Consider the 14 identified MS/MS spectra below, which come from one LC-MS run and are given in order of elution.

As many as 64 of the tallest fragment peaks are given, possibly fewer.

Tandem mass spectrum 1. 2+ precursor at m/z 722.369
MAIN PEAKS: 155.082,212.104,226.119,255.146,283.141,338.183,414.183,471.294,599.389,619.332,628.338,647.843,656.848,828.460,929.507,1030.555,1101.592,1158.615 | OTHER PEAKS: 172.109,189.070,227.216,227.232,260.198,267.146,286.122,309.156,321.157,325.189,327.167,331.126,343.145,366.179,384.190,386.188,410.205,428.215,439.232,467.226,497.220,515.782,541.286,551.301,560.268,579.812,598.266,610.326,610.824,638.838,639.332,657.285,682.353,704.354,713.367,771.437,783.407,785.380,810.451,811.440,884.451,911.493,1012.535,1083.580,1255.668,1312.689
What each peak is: 155.082 = internal GP, 189.070 = b2, 212.104 = internal PN, 226.119 = internal PGA, 260.198 = y2, 283.141 = internal GPGA, 286.122 = b3, 325.189 = internal PNL, 327.167 = internal PGAT, 331.126 = internal TGGD, 343.145 = b4, 386.188 = a5, 414.183 = b5, 428.215 = internal PGATT, 471.294 = y4, 497.220 = b6-H2O, 515.782 = y10(2+), 551.301 = y11(2+), 579.812 = y12(2+), 598.266 = b7-H2O, 599.389 = y5, 619.332 = y13-H2O(2+), 628.338 = y13(2+), 647.843 = y14-H2O(2+), 656.848 = y14(2+), 713.367 = p-H2O(2+), 771.437 = y7, 810.451 = y8-H2O, 811.440 = y8-NH3, 828.460 = y8, 911.493 = y9-H2O, 929.507 = y9, 1030.555 = y10, 1083.580 = y11-H2O, 1101.592 = y11, 1158.615 = y12, 1255.668 = y13, 1312.689 = y14
Suggested sequence: MGPGATTGGDKPNLK (prob. 99%)
Backbone bonds with an ion: 11 of 14; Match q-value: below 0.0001; Precursor neutral mass: 1442.723 Da

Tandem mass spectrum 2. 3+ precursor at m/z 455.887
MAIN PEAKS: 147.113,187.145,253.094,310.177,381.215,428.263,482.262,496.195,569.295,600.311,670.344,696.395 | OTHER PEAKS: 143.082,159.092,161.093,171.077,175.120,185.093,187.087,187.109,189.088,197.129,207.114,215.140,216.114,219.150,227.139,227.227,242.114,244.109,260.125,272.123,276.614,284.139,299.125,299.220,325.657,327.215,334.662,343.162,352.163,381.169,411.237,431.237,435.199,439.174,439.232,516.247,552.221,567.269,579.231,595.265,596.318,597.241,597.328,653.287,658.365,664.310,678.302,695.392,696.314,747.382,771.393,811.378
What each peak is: 147.113 = y1, 159.092 = W immonium, 216.114 = a2, 242.114 = internal STA-H2O, 244.109 = b2, 260.125 = internal STA, 310.177 = y2, 352.163 = internal HDV, 381.169 = b3, 381.215 = y3, 439.174 = internal WHD, 482.262 = y4, 496.195 = b4, 567.269 = a5, 569.295 = y5, 595.265 = b5, 670.344 = y6, 678.302 = b6-H2O, 696.314 = b6, 771.393 = y7
Suggested sequence: GWHDVTTSTAYK (prob. 99%)
Backbone bonds with an ion: 10 of 11; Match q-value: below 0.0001; Precursor neutral mass: 1364.639 Da

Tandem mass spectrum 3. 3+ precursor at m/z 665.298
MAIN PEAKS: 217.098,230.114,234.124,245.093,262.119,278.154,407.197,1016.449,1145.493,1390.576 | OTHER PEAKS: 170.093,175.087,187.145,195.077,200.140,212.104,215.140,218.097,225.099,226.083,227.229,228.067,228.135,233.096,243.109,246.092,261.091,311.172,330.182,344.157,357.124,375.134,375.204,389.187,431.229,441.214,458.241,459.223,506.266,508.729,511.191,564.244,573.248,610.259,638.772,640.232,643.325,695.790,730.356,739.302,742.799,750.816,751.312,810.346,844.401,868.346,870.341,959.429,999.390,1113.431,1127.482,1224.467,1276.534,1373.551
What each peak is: 187.145 = internal LT-CO, 200.140 = internal NL-CO, 212.104 = internal TQ-H2O, 215.140 = internal LT, 218.097 = internal NM-CO, 225.099 = internal SH, 228.135 = internal NL, 230.114 = internal TQ, 233.096 = internal ME-CO, 234.124 = a2, 243.109 = internal QN, 245.093 = b2-NH3, 246.092 = internal NM, 261.091 = internal ME, 262.119 = b2, 278.154 = y2, 344.157 = internal TQN, 357.124 = internal NME-H2O, 375.134 = internal NME, 375.204 = b3, 389.187 = y3-H2O, 407.197 = y3, 458.241 = b4-H2O, 459.223 = b4-NH3, 506.266 = y4, 508.729 = y9(2+), 564.244 = y10-H2O(2+), 573.248 = y10(2+), 638.772 = y11(2+), 643.325 = y5, 695.790 = y12(2+), 730.356 = y6, 750.816 = y13-H2O(2+), 751.312 = y13-NH3(2+), 810.346 = y14(2+), 844.401 = y7, 959.429 = y8, 1016.449 = y9, 1127.482 = y10-H2O, 1145.493 = y10, 1276.534 = y11, 1373.551 = y12-NH3, 1390.576 = y12
Suggested sequence: FNLTQNMEGDNSHVEMK (prob. 99%)
Backbone bonds with an ion: 13 of 16; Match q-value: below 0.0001; Precursor neutral mass: 1992.872 Da

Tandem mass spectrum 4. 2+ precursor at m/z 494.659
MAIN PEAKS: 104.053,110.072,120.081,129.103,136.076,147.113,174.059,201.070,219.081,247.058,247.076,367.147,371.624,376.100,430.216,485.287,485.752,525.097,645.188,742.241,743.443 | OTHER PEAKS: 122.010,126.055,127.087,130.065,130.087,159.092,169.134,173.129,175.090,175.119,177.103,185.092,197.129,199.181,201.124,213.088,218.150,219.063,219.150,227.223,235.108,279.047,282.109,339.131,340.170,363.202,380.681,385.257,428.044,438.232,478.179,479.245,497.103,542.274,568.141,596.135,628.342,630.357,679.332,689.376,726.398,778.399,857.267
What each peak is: 104.053 = M immonium, 129.103 = y1-H2O, 130.087 = y1-NH3, 147.113 = y1, 185.092 = internal DP-CO, 201.124 = y2-NH3, 213.088 = internal DP, 218.150 = y2, 219.063 = internal PC[+45.9877]-CO, 219.081 = a2, 247.058 = internal PC[+45.9877], 247.076 = b2, 279.047 = internal C[+45.9877]E, 367.147 = y3, 371.624 = y6(2+), 376.100 = internal PC[+45.9877]E, 428.044 = internal C[+45.9877]EC[+45.9877], 478.179 = y4-H2O, 525.097 = internal PC[+45.9877]EC[+45.9877], 596.135 = internal PC[+45.9877]EC[+45.9877]A, 645.188 = y5, 742.241 = y6, 857.267 = y7
Suggested sequence: MDPC[+45.9877]EC[+45.9877]AK (prob. 90%)
Precursor neutral mass: 987.303 Da

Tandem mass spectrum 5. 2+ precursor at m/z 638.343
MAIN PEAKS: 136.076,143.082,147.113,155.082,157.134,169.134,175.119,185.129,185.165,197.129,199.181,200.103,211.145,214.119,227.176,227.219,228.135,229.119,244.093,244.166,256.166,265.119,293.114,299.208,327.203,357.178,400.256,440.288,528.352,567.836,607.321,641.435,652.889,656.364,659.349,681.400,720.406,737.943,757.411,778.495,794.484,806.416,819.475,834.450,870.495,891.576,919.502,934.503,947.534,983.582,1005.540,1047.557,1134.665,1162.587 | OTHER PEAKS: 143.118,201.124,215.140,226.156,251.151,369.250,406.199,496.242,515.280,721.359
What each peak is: 175.119 = y1, 201.124 = a2, 229.119 = b2, 357.178 = b3, 515.280 = y8-H2O(2+), 659.349 = y5, 806.416 = y6, 919.502 = y7, 1047.557 = y8, 1162.587 = y9
Suggested sequence: IDQIFNQLER (prob. 90%)
Backbone bonds with an ion: 6 of 9; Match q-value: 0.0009; Precursor neutral mass: 1274.671 Da

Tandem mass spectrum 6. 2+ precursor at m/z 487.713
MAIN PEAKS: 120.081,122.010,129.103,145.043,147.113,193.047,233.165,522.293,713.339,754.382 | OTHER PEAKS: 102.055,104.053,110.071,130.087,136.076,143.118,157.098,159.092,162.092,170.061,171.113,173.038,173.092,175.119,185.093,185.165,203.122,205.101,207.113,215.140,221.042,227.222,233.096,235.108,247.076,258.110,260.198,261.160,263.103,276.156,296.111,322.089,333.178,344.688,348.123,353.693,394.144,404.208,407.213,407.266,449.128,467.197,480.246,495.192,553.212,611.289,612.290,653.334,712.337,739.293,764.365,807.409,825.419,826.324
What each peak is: 104.053 = M immonium, 120.081 = F immonium, 122.010 = a1, 129.103 = y1-H2O, 130.087 = y1-NH3, 147.113 = y1, 173.092 = internal AT, 193.047 = a2, 205.101 = internal TM-CO, 221.042 = b2, 233.096 = internal TM, 233.165 = internal FL-CO, 235.108 = internal DF-CO, 247.076 = internal MD, 260.198 = y2, 261.160 = internal FL, 263.103 = internal DF, 322.089 = b3, 348.123 = internal TMD, 394.144 = internal MDF, 404.208 = y7-H2O(2+), 407.266 = y3, 495.192 = internal TMDF, 522.293 = y4, 653.334 = y5, 754.382 = y6, 807.409 = y7-H2O, 825.419 = y7
Suggested sequence: C[+45.9877]ATMDFLK (prob. 90%)
Precursor neutral mass: 973.411 Da

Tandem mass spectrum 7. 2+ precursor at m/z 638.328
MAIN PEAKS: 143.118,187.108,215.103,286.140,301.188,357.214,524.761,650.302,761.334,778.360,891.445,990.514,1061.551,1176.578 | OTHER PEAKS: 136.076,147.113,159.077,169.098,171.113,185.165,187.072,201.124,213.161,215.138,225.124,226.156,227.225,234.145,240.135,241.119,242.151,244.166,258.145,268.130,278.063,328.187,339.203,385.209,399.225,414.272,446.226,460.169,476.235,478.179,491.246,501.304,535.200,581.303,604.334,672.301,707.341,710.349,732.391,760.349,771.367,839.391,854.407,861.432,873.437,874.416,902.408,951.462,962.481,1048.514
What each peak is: 143.118 = internal AV-CO, 147.113 = y1, 159.077 = internal DA-CO, 171.113 = internal AV, 185.165 = internal VI-CO, 187.072 = internal DA, 187.108 = a2, 201.124 = internal SL, 213.161 = internal VI, 215.103 = b2, 226.156 = y2-H2O, 242.151 = internal IQ, 244.166 = y2, 258.145 = a3, 268.130 = b3-H2O, 278.063 = internal QC[+45.9877], 286.140 = b3, 301.188 = y3, 357.214 = a4, 385.209 = b4, 399.225 = internal DAVI, 414.272 = y4, 446.226 = y8(2+), 478.179 = internal IQC[+45.9877]S, 501.304 = y5, 650.302 = y6, 760.349 = y7-H2O, 761.334 = y7-NH3, 778.360 = y7, 873.437 = y8-H2O, 874.416 = y8-NH3, 891.445 = y8, 990.514 = y9, 1061.551 = y10, 1176.578 = y11
Suggested sequence: VDAVIQC[+45.9877]SLGPK (prob. 90%)
Precursor neutral mass: 1274.641 Da
Looks chimeric with: HTQTLEELTEQLEQSK, charge 3, m/z 638.66; its peaks: 234.145 = y2, 491.246 = y4, 581.303 = b5, 604.334 = y5, 710.349 = b6, 732.391 = y6, 839.391 = b7, 861.432 = y7, 962.481 = y8

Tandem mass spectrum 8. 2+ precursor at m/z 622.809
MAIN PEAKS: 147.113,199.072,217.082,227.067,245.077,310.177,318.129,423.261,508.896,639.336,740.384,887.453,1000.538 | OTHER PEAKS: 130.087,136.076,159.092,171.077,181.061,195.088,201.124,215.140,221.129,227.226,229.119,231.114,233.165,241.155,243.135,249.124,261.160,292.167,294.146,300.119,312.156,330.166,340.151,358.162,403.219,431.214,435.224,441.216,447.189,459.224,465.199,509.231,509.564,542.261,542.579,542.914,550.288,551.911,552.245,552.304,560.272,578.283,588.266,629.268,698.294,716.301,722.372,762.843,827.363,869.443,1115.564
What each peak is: 130.087 = y1-NH3, 136.076 = Y immonium, 147.113 = y1, 201.124 = internal DL-CO, 215.140 = internal EI-CO, 217.082 = a2, 221.129 = internal FT-CO, 227.067 = b2-H2O, 229.119 = internal DL, 231.114 = internal FT-H2O, 233.165 = internal LF-CO, 243.135 = internal EI, 245.077 = b2, 249.124 = internal FT, 261.160 = internal LF, 292.167 = y2-H2O, 300.119 = internal TSE-H2O, 310.177 = y2, 318.129 = internal TSE, 330.166 = a3, 340.151 = b3-H2O, 358.162 = b3, 423.261 = y3, 431.214 = internal TSEI, 435.224 = y7-H2O(2+), 465.199 = internal FTSE, 552.304 = y4, 588.266 = b5-H2O, 639.336 = y5, 722.372 = y6-H2O, 740.384 = y6, 869.443 = y7-H2O, 887.453 = y7, 1000.538 = y8, 1115.564 = y9
Suggested sequence: EDLFTSEIYK (prob. 99%)
Backbone bonds with an ion: 9 of 9; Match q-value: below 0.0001; Precursor neutral mass: 1243.603 Da

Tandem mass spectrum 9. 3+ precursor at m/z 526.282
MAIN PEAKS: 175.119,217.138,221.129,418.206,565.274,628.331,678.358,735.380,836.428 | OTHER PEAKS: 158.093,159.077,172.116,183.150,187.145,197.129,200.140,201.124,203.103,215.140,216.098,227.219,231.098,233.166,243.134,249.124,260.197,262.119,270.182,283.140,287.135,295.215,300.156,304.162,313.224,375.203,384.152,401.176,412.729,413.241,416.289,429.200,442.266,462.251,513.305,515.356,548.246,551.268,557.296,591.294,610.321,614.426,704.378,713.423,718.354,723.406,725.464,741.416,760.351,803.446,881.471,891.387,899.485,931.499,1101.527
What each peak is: 158.093 = y1-NH3, 159.077 = internal TG, 175.119 = y1, 187.145 = internal LT-CO, 197.129 = internal LT-H2O, 200.140 = b2, 215.140 = internal LT, 243.134 = internal LE, 283.140 = y4(2+), 287.135 = y2-NH3, 295.215 = b3-H2O, 300.156 = internal ADL, 304.162 = y2, 313.224 = b3, 401.176 = y3-NH3, 412.729 = b8-H2O(2+), 418.206 = y3, 429.200 = internal LEAD, 442.266 = b4, 513.305 = b5, 548.246 = y4-NH3, 565.274 = y4, 610.321 = b6-H2O, 628.331 = b6, 678.358 = y5, 713.423 = a7, 718.354 = y6-NH3, 723.406 = b7-H2O, 735.380 = y6, 741.416 = b7, 836.428 = y7, 881.471 = b9-H2O, 899.485 = b9, 931.499 = y8-H2O
Suggested sequence: AKLEADLTGLFNER (prob. 99%)
Backbone bonds with an ion: 12 of 13; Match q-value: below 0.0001; Precursor neutral mass: 1575.824 Da
Looks chimeric with: FNISQSSAQVVGVLK, charge 3, m/z 526.30; its peaks: 260.197 = y2, 262.119 = b2, 375.203 = b3, 416.289 = y4, 515.356 = y5, 614.426 = y6

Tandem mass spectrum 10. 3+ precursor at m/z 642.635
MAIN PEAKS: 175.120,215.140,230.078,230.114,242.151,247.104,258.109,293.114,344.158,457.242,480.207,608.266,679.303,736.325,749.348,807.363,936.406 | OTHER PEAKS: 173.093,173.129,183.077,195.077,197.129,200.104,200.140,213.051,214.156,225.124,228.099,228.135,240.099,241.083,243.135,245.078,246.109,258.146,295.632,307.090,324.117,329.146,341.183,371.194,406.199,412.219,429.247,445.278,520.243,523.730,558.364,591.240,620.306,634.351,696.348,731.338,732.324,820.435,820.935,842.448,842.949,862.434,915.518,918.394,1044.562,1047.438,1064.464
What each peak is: 175.120 = y1, 200.104 = internal AQ, 200.140 = internal NI-CO, 214.156 = internal LQ-CO, 215.140 = internal EL-CO, 225.124 = internal EL-H2O, 228.135 = internal NI, 230.114 = b2, 240.099 = internal QE-H2O, 242.151 = internal LQ, 243.135 = internal EL, 258.109 = internal QE, 293.114 = internal YE, 307.090 = y2-NH3, 324.117 = y2, 329.146 = internal QEA, 344.158 = b3, 371.194 = internal ELQ, 406.199 = internal IYE, 429.247 = a4, 457.242 = b4, 480.207 = y4, 520.243 = internal NIYE, 523.730 = y10-H2O(2+), 591.240 = y5-NH3, 608.266 = y5, 620.306 = b5, 679.303 = y6, 731.338 = b6-H2O, 732.324 = b6-NH3, 736.325 = y7, 749.348 = b6, 807.363 = y8, 862.434 = b7, 918.394 = y9-H2O, 936.406 = y9, 1047.438 = y10-NH3, 1064.464 = y10
Suggested sequence: TQNIYELQEAGAQGVC[+45.9877]R (prob. 90%)
Precursor neutral mass: 1924.883 Da

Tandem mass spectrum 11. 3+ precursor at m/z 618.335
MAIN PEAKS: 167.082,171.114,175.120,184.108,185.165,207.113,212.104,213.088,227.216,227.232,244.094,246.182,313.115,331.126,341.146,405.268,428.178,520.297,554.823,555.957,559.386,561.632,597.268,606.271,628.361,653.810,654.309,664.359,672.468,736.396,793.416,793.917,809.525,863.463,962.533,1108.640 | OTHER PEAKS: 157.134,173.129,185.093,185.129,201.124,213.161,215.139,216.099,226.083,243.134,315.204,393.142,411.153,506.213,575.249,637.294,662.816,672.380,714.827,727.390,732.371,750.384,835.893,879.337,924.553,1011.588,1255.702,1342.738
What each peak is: 171.114 = b2, 246.182 = y2, 313.115 = internal NES-H2O, 331.126 = internal NES, 341.146 = internal PNE, 405.268 = y7(2+), 428.178 = internal PNES, 554.823 = y10(2+), 559.386 = y5, 561.632 = y15(3+), 575.249 = internal PNESF, 628.361 = y11(2+), 637.294 = internal PSDHLS, 672.468 = y6, 727.390 = y13-H2O(2+), 736.396 = y13(2+), 793.416 = y14(2+), 793.917 = y14(2+) iso1, 809.525 = y7, 924.553 = y8, 1011.588 = y9, 1108.640 = y10, 1255.702 = y11, 1342.738 = y12
Suggested sequence: GLPNESFPSDHLSLLVK (prob. 99%)
Backbone bonds with an ion: 12 of 16; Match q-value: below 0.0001; Precursor neutral mass: 1851.983 Da

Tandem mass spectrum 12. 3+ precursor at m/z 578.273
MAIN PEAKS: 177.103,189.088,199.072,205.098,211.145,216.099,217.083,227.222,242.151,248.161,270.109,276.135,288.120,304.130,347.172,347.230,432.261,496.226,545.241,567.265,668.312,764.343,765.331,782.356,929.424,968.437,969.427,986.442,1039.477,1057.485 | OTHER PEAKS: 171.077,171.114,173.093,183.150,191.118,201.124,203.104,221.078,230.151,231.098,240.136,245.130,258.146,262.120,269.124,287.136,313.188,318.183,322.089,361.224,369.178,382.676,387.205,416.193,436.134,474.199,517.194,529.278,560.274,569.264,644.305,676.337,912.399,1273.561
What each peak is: 171.114 = internal GL, 173.093 = internal TA, 177.103 = internal FG-CO, 189.088 = internal SE-CO, 199.072 = internal SE-H2O, 201.124 = internal LS, 205.098 = internal FG, 216.099 = internal NT, 217.083 = internal SE, 230.151 = y2-H2O, 240.136 = internal GLS-H2O, 248.161 = y2, 258.146 = internal GLS, 262.120 = internal FN, 269.124 = internal NTA-H2O, 270.109 = internal SEA-H2O, 276.135 = internal AFG, 287.136 = internal NTA, 288.120 = internal SEA, 318.183 = internal FGL, 322.089 = internal TAC[+45.9877], 347.172 = b4, 347.230 = y3, 382.676 = y7-H2O(2+), 436.134 = internal NTAC[+45.9877], 496.226 = y4, 529.278 = b6-H2O, 567.265 = y5, 668.312 = y6, 676.337 = b7, 764.343 = y7-H2O, 765.331 = y7-NH3, 782.356 = y7, 912.399 = y8-NH3, 929.424 = y8, 968.437 = y9-H2O, 969.427 = y9-NH3, 986.442 = y9, 1039.477 = y10-H2O, 1057.485 = y10, 1273.561 = y12
Suggested sequence: AAFGLSEAGFNTAC[+45.9877]VTK (prob. 90%)
Precursor neutral mass: 1731.797 Da

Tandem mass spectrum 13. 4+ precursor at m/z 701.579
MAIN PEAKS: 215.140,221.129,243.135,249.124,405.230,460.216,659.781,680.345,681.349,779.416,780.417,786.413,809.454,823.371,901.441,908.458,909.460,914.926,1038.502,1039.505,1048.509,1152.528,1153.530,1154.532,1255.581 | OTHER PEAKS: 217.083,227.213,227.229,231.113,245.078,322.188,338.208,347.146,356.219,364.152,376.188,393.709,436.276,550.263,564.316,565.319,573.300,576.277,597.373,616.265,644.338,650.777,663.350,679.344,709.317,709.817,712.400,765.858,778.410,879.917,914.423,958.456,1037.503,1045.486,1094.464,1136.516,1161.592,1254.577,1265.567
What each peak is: 405.230 = y7(2+), 460.216 = b4, 550.263 = internal PDHTV, 573.300 = b5, 597.373 = y5, 616.265 = b11(2+), 644.338 = b6, 650.777 = b12-H2O(2+), 659.781 = b12(2+), 663.350 = internal PDHTVI, 709.317 = b13(2+), 709.817 = b13(2+) iso1, 712.400 = y6, 765.858 = b14(2+), 809.454 = y7, 823.371 = b15(2+), 879.917 = b16(2+), 914.423 = b17-H2O(2+), 914.926 = b17-H2O(2+) iso1, 958.456 = y8, 1045.486 = y9, 1094.464 = b10, 1255.581 = y11-H2O
Suggested sequence: RSTDIATAC[+45.9877]EHSVLDLSC[+45.9877]PDHTVIK (prob. 90%)
Precursor neutral mass: 2802.287 Da
Looks chimeric with: FTDEEVDELFR, charge 2, m/z 700.32; its peaks: 249.124 = b2, 322.188 = y2, 364.152 = b3, 564.316 = y4, 679.344 = y5, 778.410 = y6

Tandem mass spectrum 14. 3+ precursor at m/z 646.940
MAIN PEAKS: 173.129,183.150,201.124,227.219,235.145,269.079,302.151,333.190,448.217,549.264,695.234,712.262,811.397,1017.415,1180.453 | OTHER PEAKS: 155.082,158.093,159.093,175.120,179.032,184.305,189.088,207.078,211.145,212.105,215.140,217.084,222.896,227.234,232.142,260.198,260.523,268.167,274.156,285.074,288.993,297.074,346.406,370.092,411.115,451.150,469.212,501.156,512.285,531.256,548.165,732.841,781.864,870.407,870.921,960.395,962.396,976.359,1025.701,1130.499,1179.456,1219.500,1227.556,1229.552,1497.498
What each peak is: 155.082 = internal PG, 158.093 = y1-NH3, 173.129 = internal VT-CO, 175.120 = y1, 183.150 = internal PI-CO, 189.088 = internal TD-CO, 201.124 = internal VT, 211.145 = internal PI, 212.105 = internal NP, 217.084 = internal TD, 232.142 = y2, 268.167 = internal PIG, 269.079 = a2, 297.074 = b2, 302.151 = internal PGF, 333.190 = y3, 370.092 = internal GC[+45.9877]Y, 411.115 = b3, 448.217 = y4, 531.256 = y5-H2O, 548.165 = b5-NH3, 549.264 = y5, 695.234 = b6-NH3, 712.262 = b6, 811.397 = y7, 960.395 = y8, 962.396 = b9-NH3, 1017.415 = y9, 1130.499 = y10, 1227.556 = y11
Suggested sequence: FC[+45.9877]NPGFPIGC[+45.9877]YVTDTGR (prob. 90%)
Precursor neutral mass: 1937.798 Da

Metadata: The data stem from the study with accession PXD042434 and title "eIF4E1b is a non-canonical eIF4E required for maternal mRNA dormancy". The sample material stems from Danio rerio. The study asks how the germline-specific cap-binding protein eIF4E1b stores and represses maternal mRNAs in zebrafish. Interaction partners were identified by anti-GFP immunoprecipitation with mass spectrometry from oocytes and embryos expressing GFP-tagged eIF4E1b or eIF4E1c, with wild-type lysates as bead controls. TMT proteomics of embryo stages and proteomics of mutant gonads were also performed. Anti-GFP agarose immunoprecipitation from oocyte or embryo lysates, on-bead tryptic digestion; nanoLC (PepMap C18, 120 min gradient) on Orbitrap Exploris 480 or Orbitrap Eclipse with FAIMS, data-dependent acquisition. For digestion, trypsin was used. Fragmented by HCD.